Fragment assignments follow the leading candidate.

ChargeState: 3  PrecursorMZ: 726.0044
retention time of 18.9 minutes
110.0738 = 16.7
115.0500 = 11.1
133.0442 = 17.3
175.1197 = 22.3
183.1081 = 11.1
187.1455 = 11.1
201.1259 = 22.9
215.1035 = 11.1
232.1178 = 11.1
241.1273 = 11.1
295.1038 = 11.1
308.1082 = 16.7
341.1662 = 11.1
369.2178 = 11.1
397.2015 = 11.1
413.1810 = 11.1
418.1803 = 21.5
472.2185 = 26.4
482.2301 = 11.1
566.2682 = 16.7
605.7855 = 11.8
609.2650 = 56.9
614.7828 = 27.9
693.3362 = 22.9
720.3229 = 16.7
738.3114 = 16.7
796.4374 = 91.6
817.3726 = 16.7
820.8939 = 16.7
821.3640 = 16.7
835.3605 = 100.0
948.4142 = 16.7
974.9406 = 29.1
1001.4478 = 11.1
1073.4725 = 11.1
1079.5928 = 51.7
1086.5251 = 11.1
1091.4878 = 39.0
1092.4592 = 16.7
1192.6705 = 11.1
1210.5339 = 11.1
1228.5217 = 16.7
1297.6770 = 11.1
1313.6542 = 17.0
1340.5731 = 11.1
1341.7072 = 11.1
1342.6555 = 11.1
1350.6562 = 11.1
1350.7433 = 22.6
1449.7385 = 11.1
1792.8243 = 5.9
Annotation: 175.1197 = y1 +R, 609.2650 = y4 +HHC[Carbamidomethyl], 738.3114 = y5 +E, 835.3605 = y6 +P, 418.1803 = y6 2+, 820.8939 = y14 2+, 1091.4878 = b10, 614.7828 = b11 2+ +H, 1001.4478 = b17 2+, 1073.4725 = b10-H2O, 1210.5339 = b11-H2O, 605.7855 = b11-H2O 2+, 201.1259 = a2, 720.3229 = precursor-NH3 3+, 110.0738 = H immonium, 133.0442 = C(cam) immonium
Likeliest peptide: EVFC[Carbamidomethyl]VGGRGEHIPEHHC[Carbamidomethyl]R [good]
PTMs: carbamidomethylation on C4 and carbamidomethylation on C17
Calculated monoisotopic mass: 2174.9851 Da
Precursor mass error: +2.9 ppm

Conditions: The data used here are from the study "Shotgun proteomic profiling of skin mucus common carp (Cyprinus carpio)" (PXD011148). Origin (species): Cyprinus carpio. The digest was prepared with trypsin. Instrument: TripleTOF 5600.